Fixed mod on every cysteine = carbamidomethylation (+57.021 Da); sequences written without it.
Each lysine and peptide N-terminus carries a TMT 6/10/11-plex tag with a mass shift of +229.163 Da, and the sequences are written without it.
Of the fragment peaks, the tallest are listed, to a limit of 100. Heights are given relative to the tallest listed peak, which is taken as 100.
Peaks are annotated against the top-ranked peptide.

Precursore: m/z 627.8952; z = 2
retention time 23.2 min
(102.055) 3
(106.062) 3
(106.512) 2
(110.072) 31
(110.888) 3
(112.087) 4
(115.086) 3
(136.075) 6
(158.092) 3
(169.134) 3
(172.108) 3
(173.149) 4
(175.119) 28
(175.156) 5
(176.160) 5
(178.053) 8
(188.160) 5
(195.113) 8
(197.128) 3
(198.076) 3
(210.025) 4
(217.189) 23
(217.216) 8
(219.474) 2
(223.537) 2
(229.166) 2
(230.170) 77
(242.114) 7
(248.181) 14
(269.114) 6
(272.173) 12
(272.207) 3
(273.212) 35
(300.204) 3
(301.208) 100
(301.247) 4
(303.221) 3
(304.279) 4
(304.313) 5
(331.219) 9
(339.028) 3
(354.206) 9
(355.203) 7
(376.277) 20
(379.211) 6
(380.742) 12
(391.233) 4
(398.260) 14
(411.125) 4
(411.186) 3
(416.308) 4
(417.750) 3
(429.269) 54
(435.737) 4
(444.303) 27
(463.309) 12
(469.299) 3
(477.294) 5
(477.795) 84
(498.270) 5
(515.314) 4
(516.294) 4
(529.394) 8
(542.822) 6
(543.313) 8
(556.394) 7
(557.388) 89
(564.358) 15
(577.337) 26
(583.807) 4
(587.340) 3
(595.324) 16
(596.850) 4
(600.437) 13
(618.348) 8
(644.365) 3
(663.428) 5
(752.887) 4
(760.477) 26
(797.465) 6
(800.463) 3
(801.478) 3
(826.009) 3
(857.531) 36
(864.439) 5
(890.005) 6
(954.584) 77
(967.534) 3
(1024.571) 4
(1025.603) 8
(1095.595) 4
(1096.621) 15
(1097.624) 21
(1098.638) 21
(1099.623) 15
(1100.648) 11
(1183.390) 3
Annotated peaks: [(169.13, "int(PV-CO)"), (195.11, "int(PP)"), (197.13, "int(PV)"), (230.17, "intact tag"), (273.21, "a1+"), (301.21, "b1+"), (376.28, "y1+"), (380.74, "y5++"), (391.23, "int(PPPV)"), (398.26, "b2+"), (429.27, "y6++"), (463.31, "y2+"), (477.80, "y7++"), (564.36, "y3+"), (663.43, "y4+"), (760.48, "y5+"), (857.53, "y6+"), (954.58, "y7+")]
Candidate peptides: {"APPPVTSK": "very high, 99%"}
PTMs: only the fixed ones | Chemical formula: C52[13C]8H101N11[15N]2O15 | Calculated mass: 1253.7749 Da | Share of listed intensity explained: 47% | From protein: Exocyst complex component 8 (Exoc8, O54924) | Position in protein: 291-298 | Taxon: Rattus norvegicus | Observed mass: 1253.776 Da

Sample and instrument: Taxon: Rattus norvegicus. Peptides were produced with trypsin as the protease. The measurements used Q Exactive HF as the mass spectrometer and HCD for fragmentation.